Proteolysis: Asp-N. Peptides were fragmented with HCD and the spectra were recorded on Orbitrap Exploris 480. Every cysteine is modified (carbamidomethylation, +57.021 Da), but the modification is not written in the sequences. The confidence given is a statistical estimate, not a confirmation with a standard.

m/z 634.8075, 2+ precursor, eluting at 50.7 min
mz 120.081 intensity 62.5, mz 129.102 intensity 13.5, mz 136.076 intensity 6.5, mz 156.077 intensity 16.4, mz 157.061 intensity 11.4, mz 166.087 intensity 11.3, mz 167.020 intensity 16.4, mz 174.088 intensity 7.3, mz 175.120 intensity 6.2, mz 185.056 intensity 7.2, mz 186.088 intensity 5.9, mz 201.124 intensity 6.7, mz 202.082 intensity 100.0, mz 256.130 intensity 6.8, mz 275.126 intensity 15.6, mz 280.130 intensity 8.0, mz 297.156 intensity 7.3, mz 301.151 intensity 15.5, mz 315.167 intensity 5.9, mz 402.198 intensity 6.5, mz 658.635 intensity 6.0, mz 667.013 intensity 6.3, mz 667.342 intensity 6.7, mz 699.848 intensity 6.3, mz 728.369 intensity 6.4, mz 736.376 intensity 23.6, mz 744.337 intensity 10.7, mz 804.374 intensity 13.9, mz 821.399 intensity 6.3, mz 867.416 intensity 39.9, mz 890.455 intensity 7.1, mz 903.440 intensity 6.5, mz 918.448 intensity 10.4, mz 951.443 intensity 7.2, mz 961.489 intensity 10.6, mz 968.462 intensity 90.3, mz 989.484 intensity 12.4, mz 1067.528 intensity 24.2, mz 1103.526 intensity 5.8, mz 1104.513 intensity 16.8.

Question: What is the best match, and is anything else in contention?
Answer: SNVTMTRGAANF - secure

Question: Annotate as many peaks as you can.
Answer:
- 202.08: b2
- 968.46: y9
- 120.08: imm F
- 867.42: y8
- 1067.53: y10
- 736.38: y7
- 301.15: b3
- 989.48: b10
- 166.09: y1
- 961.49: a10
- 918.45: b9
- 280.13: y2
- 174.09: a2
- 297.16: NVT-H2O internal
- 185.06: b2-NH3
- 951.44: y9-NH3
- 890.46: a9
- 201.12: VT internal
- 402.20: b4
- 186.09: AN internal
- 315.17: NVT internal
- 1103.53: b11

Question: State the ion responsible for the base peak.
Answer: The peak at m/z 202.082 belongs to b2, i.e. the first 2 residues (SN), charge 1+.

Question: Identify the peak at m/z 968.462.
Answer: m/z 968.462 is due to y9, that is, the last 9 residues (TMTRGAANF), charge 1+.

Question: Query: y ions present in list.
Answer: y1, y2, y7, y8, y9 and y10.

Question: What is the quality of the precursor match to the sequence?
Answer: Referenced to the computed m/z of 634.8062, the error is +2.0 ppm.